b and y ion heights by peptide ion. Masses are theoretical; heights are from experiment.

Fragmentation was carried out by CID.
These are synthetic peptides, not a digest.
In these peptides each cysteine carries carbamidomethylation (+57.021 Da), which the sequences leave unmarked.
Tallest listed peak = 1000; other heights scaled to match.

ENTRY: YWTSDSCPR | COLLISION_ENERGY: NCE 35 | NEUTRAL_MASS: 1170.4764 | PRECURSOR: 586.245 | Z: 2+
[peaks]
175.119 | 54 [y1]
260.121 | 27 [y4++]
272.172 | 41 [y2]
350.150 | 419 [b2]
411.674 | 27 [y7++]
432.202 | 54 [y3]
451.198 | 108 [b3]
504.714 | 122 [y8++]
519.234 | 162 [y4]
538.230 | 54 [b4]
634.261 | 81 [y5]
653.257 | 68 [b5]
721.293 | 257 [y6]
740.289 | 27 [b6]
822.341 | 1000 [y7]
900.319 | 27 [b7]
997.372 | 41 [b8]
1008.420 | 14 [y8]
//

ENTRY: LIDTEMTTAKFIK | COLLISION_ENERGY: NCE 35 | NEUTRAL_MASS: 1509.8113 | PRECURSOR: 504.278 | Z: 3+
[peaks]
227.175 | 60 [b2]
585.315 | 40 [y10++]
642.829 | 1000 [y11++]
699.371 | 80 [y12++]
//

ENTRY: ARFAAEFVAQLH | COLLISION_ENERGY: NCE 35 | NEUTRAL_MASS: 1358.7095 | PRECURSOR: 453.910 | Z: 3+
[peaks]
156.077 | 30 [y1]
199.113 | 70 [y3++]
234.632 | 30 [y4++]
269.161 | 40 [y2]
284.166 | 120 [y5++]
323.669 | 70 [b6++]
357.700 | 200 [y6++]
375.214 | 10 [b3]
397.219 | 350 [y3]
422.222 | 30 [y7++]
446.251 | 200 [b4]
468.257 | 560 [y4]
482.256 | 160 [b9++]
517.288 | 30 [b5]
546.285 | 50 [b10++]
566.793 | 10 [y10++]
567.325 | 1000 [y5]
602.827 | 20 [b11++]
646.331 | 130 [b6]
714.393 | 50 [y6]
793.399 | 180 [b7]
892.468 | 20 [b8]
//

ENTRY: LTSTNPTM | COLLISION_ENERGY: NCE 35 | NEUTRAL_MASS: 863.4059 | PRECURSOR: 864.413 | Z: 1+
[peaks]
251.106 | 30 [y2]
302.171 | 10 [b3]
348.159 | 610 [y3]
403.219 | 20 [b4]
462.202 | 280 [y4]
517.262 | 1000 [b5]
563.249 | 80 [y5]
614.314 | 150 [b6]
650.281 | 260 [y6]
715.362 | 350 [b7]
751.329 | 40 [y7]
//

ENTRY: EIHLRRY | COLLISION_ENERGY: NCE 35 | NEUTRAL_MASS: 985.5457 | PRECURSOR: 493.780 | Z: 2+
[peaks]
338.182 | 75 [y2]
372.717 | 175 [y5++]
380.193 | 100 [b3]
403.243 | 600 [b6++]
429.259 | 1000 [y6++]
649.378 | 75 [b5]
//

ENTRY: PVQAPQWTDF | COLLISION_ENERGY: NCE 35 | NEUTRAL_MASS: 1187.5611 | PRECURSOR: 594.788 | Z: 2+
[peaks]
197.128 | 20 [b2]
281.113 | 350 [y2]
325.187 | 180 [b3]
382.161 | 550 [y3]
396.224 | 670 [b4]
493.277 | 60 [b5]
568.240 | 570 [y4]
621.336 | 570 [b6]
696.299 | 60 [y5]
793.352 | 740 [y6]
807.415 | 1000 [b7]
864.389 | 170 [y7]
908.462 | 520 [b8]
992.447 | 20 [y8]
1023.489 | 450 [b9]
1091.516 | 10 [y9]
//

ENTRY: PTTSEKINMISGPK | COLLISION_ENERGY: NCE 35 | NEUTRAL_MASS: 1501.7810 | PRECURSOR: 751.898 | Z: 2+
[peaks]
244.166 | 129 [y2]
300.155 | 65 [b3]
301.187 | 129 [y3]
373.697 | 32 [y7++]
379.208 | 32 [b7++]
387.187 | 65 [b4]
388.219 | 323 [y4]
430.239 | 65 [y8++]
436.230 | 65 [b8++]
494.286 | 129 [y9++]
501.303 | 258 [y5]
516.230 | 226 [b5]
558.292 | 97 [b10++]
558.808 | 97 [y10++]
602.324 | 161 [y11++]
630.319 | 323 [b12++]
632.344 | 161 [y6]
644.325 | 839 [b6]
652.848 | 1000 [y12++]
678.845 | 194 [b13++]
703.371 | 387 [y13++]
746.387 | 323 [y7]
757.409 | 65 [b7]
859.471 | 1000 [y8]
871.452 | 129 [b8]
987.566 | 871 [y9]
1002.492 | 129 [b9]
1115.577 | 226 [b10]
1116.608 | 323 [y10]
1202.609 | 129 [b11]
1203.640 | 355 [y11]
1259.630 | 161 [b12]
1304.688 | 194 [y12]
1356.683 | 97 [b13]
//

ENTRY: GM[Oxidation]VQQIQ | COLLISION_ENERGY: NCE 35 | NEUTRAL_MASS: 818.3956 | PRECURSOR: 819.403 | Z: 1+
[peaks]
388.219 | 40 [y3]
432.191 | 30 [b4]
516.278 | 30 [y4]
560.250 | 190 [b5]
615.346 | 60 [y5]
673.334 | 1000 [b6]
//

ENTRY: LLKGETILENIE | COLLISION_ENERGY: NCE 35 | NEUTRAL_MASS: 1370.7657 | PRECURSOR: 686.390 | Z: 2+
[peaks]
227.175 | 45 [b2]
261.145 | 114 [y2]
355.270 | 45 [b3]
375.187 | 114 [y3]
412.292 | 23 [b4]
434.779 | 23 [b8++]
499.300 | 23 [b9++]
504.230 | 193 [y4]
541.334 | 227 [b5]
556.322 | 773 [b10++]
573.306 | 23 [y10++]
612.864 | 1000 [b11++]
617.314 | 511 [y5]
629.848 | 57 [y11++]
642.382 | 273 [b6]
730.398 | 91 [y6]
755.466 | 841 [b7]
831.446 | 125 [y7]
868.550 | 636 [b8]
997.593 | 568 [b9]
1017.510 | 159 [y9]
1111.636 | 580 [b10]
1145.605 | 205 [y10]
1224.720 | 136 [b11]
//

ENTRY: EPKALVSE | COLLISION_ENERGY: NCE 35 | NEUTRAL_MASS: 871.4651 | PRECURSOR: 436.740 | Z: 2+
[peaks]
148.060 | 181 [y1]
235.092 | 1000 [y2]
334.161 | 84 [y3]
638.387 | 24 [b6]
//